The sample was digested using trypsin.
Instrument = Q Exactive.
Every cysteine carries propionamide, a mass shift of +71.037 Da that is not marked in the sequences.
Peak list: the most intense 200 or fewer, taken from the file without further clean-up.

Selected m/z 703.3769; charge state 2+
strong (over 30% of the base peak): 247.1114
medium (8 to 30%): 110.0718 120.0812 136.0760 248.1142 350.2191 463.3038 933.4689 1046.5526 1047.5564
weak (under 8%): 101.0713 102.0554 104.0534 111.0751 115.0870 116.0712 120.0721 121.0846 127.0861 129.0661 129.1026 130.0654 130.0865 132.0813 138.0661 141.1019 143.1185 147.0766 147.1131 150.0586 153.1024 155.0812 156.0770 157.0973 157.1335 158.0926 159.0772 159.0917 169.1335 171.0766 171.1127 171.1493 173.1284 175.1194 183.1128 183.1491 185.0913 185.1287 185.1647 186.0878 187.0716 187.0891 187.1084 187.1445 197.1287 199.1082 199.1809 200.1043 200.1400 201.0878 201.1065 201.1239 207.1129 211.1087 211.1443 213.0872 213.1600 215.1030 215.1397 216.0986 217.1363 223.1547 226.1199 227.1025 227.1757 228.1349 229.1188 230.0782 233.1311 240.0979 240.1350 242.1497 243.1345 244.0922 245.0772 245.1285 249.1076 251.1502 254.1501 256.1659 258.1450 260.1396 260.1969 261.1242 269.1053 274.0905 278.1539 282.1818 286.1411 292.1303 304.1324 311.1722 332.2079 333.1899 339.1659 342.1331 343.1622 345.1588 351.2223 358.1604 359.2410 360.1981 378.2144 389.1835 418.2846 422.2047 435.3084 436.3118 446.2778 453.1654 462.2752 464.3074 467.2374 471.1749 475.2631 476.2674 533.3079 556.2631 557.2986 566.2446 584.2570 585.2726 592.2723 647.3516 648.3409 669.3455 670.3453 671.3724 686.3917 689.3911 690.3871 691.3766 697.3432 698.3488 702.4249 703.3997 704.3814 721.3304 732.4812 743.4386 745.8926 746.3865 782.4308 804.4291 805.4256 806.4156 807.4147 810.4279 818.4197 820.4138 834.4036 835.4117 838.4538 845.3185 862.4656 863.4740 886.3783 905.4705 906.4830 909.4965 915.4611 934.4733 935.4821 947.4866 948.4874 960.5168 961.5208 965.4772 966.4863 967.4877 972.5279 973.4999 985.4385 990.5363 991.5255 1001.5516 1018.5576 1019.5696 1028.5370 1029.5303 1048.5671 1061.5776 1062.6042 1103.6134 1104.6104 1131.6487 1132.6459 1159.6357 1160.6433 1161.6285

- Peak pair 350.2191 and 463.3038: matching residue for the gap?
  The gap equals 113.0847 and corresponds to leucine or isoleucine (L/I), which has a residue mass of 113.0841.

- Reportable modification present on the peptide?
  None.

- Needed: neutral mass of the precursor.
  That works out to 1404.739 Da: (m/z − 1.00728) × 2.

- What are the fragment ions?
  150.0586: y1+ +M, 247.1114: y2+ +P, 360.1981: y3+ +L, 213.1600: b2+ +LV, 350.2191: b3+ +H, 463.3038: b4+ +L, 804.4291: b7+ +PED, 933.4689: b8+ +E, 467.2374: b8++, 1046.5526: b9+ +L, 1159.6357: b10+ +L, 332.2079: b3-H2O+, 915.4611: b8-H2O+, 1028.5370: b9-H2O+, 185.1647: a2+, 435.3084: a4+, 905.4705: a8+, 1018.5576: a9+, 1131.6487: a10+, 183.1491: internal LP-CO, 199.1082: internal PE-CO, 199.1809: internal LL-CO, 211.1443: internal LP, 215.1397: internal EL-CO, 223.1547: internal HL-CO, 227.1025: internal PE, 227.1757: internal LL, 243.1345: internal EL, 245.0772: internal ED, 251.1502: internal HL, 358.1604: internal DEL, 471.1749: internal PEDE, 584.2570: internal PEDEL, 697.3432: internal PEDELL, 102.0554: E immonium, 104.0534: M immonium, 110.0718: H immonium, 111.0751: H immonium isotope, 248.1142: y2+ isotope, 351.2223: b3+ isotope, 436.3118: a4+ isotope, 464.3074: b4+ isotope, 698.3488: internal PEDELL isotope, 805.4256: b7+ isotope, 934.4733: b8+ isotope, 935.4821: b8+ 2nd isotope, 1019.5696: a9+ isotope, 1047.5564: b9+ isotope, 1048.5671: b9+ 2nd isotope, 1132.6459: a10+ isotope, 1160.6433: b10+ isotope

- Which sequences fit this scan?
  {"LVHLPEDELLPM": "99%"}

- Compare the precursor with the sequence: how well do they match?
  Since the calculated m/z is 703.3734, the error works out to +4.9 ppm.

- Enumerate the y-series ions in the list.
  y1, y2 and y3.

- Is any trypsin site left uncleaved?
  No missed sites.

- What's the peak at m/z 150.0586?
  m/z 150.0586 is assigned as y1+, that is, the last residue (M), charge 1+.